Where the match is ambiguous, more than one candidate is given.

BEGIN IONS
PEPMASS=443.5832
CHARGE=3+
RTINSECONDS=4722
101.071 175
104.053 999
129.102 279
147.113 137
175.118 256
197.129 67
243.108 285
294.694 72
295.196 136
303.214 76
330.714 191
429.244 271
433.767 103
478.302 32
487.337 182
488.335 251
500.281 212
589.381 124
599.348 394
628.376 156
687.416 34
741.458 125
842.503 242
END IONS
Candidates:
#1 MGGQLTIKAPNAK (prob. 0.99)
Modified residues: none; Formula: C57H101N17O17S; Explained intensity: 69%; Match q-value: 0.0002; Source protein: Fe/S biogenesis protein NfuA (nfuA, Q88KB2); Location: 88-100; Measured neutral mass: 1327.728 Da
Labelled peaks: 101.071 [imm. Q] | 104.053 [imm. M] | 129.102 [y1-H2O] | 147.113 [y1] | 243.108 [int(GGQ)] | 429.244 [y4] | 478.302 [y9^2] | 500.281 [y5] | 599.348 [y12^2] | 628.376 [y6] | 741.458 [y7] | 842.503 [y8]

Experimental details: Source organism: Pseudomonas putida KT2440. Proteolysis: trypsin. The instrument in this experiment was LTQ Orbitrap XL.